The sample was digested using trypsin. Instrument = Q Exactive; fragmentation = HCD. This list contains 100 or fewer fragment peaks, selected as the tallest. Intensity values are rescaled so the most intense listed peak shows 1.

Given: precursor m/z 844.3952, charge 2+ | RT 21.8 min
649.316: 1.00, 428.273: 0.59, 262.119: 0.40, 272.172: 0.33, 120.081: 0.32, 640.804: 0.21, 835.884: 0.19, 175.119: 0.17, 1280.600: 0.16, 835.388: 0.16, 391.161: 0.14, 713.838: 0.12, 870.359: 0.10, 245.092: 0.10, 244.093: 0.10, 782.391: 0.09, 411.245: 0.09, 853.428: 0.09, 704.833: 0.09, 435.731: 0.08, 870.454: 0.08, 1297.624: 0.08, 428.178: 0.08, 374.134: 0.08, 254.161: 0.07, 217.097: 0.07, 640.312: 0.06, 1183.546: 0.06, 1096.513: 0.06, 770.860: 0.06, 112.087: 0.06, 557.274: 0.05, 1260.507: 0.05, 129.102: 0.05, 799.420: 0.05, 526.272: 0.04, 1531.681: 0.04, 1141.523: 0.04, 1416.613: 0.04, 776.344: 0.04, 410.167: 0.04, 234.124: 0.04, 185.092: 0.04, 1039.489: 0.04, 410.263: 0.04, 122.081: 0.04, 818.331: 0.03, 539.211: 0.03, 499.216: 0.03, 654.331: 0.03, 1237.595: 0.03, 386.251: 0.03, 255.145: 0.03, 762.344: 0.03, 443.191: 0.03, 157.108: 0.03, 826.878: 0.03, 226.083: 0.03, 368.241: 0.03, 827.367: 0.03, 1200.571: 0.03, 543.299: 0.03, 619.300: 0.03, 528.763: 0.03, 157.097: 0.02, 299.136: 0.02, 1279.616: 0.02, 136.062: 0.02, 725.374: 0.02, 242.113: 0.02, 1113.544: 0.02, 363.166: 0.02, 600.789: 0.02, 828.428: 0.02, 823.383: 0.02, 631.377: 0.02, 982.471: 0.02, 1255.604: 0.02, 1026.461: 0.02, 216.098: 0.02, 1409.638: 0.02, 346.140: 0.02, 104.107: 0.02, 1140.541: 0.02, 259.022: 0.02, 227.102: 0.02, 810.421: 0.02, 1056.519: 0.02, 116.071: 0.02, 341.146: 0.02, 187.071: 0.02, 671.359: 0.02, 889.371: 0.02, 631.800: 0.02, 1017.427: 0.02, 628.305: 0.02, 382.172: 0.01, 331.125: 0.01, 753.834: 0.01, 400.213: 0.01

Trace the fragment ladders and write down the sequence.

In neutral form, the 2+ precursor at m/z 844.3952 has a mass of 1686.776 Da.

y ladder (C-terminus first), start = water + proton (19.018):
y1 175.119: +156.101 = R
y2 272.172: +97.053 = P
y3 428.273: +156.101 = R
y4 543.299: +115.026 = D
y5 671.359: +128.060 = Q
y? 799.420: +128.061 = a gap that may be Q, or A + G (this step gives no order)
y? 870.454: +71.034 = A
y? 1056.519: +186.065 = a gap that may be W, or A + D, or E + G (this step gives no order)
y? 1113.544: +57.025 = G
y? 1200.571: +87.027 = S
y? 1297.624: +97.053 = P
What remains between the final y ion and the whole peptide (MH+)? 390.16 = a gap of unknown composition

We read the b series from the N-terminus, starting from a proton (1.007):
b2 262.119: +261.112 = a gap that may be F + N (this step gives no order)
b3 391.161: +129.042 = E
b? 818.331: +427.170 = a gap of unknown composition
b? 889.371: +71.040 = A
b? 1017.427: +128.056 = a gap that may be Q, or A + G (this step gives no order)
b? 1260.507: +243.080 = a gap that may be D + Q, or E + N (this step gives no order)
b? 1416.613: +156.106 = R
Final b -> MH+ less water: 253.16 = a gap that may be P + R (this step gives no order)

Putting the steps together: [gap 261.112]EPSG[gap 186.065]A[gap 128.056]QDRPR. This is not a full sequence.

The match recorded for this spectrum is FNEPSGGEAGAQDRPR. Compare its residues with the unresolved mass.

261.112 Da is FN, whose residues add up to 261.111.
186.065 Da is GE, whose residues add up to 186.064.
128.056 Da is GA, whose residues add up to 128.059.
Whole peptide: calculated 1686.771 Da, measured 1686.776.

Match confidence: almost certain
Explained peaks:
112.087,R-NH3 immonium
120.081,F immonium
157.097,internal PS-CO
157.108,y1-H2O
175.119,y1
185.092,internal PS
187.071,internal GE
216.098,internal NE-CO
226.083,internal NE-H2O
227.102,internal EP
234.124,a2
242.113,internal PSG
244.093,internal NE
245.092,b2-NH3
254.161,y2-H2O
255.145,y2-NH3
262.119,b2
272.172,y2
299.136,internal PSGG
331.125,internal SGGE
341.146,internal NEP
363.166,a3
374.134,b3-NH3
391.161,b3
410.263,y3-H2O
411.245,y3-NH3
428.178,internal NEPS
428.273,y3
435.731,y8++
499.216,internal PSGGEA
526.272,y4-NH3
528.763,y10++
543.299,y4
557.274,y11++
600.789,y12++
640.312,y13-H2O++
640.804,y13-NH3++
649.316,y13++
654.331,y5-NH3
671.359,y5
704.833,y14-H2O++
713.838,y14++
725.374,y6-NH3
762.344,y15-NH3++
770.860,y15++
782.391,y7-NH3
799.420,y7
818.331,b8
835.388,parent-H2O++
835.884,parent-NH3++
853.428,y8-NH3
870.454,y8
889.371,b9
982.471,y9-NH3
1017.427,b11
1039.489,y10-NH3
1056.519,y10
1096.513,y11-NH3
1113.544,y11
1183.546,y12-NH3
1200.571,y12
1260.507,b13
1279.616,y13-H2O
1280.600,y13-NH3
1297.624,y13
1409.638,y14-NH3
1416.613,b14